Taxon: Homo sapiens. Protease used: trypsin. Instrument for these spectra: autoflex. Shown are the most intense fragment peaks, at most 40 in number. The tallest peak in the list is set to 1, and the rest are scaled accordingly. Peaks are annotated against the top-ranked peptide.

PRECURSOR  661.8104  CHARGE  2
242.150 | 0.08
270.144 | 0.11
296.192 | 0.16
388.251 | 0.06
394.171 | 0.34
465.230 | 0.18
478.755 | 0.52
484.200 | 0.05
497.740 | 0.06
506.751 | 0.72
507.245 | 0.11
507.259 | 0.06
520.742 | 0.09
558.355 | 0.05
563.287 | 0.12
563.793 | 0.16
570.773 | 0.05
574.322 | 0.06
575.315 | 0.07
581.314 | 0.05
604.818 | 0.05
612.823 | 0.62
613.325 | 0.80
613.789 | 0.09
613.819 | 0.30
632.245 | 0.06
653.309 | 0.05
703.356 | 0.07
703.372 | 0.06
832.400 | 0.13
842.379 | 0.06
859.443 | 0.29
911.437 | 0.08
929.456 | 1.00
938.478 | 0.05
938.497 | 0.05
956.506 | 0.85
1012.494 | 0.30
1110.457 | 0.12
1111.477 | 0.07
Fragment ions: y5 = 574.322 | y6 +E = 703.356 | y7 +E = 832.400 | y8 +P = 929.456 | y8^2 = 465.230 | y9 +T[+79.9663] = 1110.457 | b3 +VLT[+79.9663] = 394.171 | y8-18 = 911.437 | y9-98 = 1012.494 | y9-98^2 = 506.751 | y10-98^2 = 563.287 | b3-98 = 296.192 | precursor-98^2 = 612.823 | precursor-17^2 = 653.309 | int QL = 242.150 | int PEEQ = 484.200 | y10-98^2 isotope = 563.793 | precursor-98^2 isotope = 613.325
Peptide: VLT[+79.9663]PEEQLADK
Match probability: 99%
Mods: phosphorylation on T3
Formula: C54H92N13O23P
Calculated monoisotopic mass: 1321.6167 Da
Precursor mass error: -7.9 ppm
Protein match: Eukaryotic translation initiation factor 3 subunit J (EIF3J, O75822)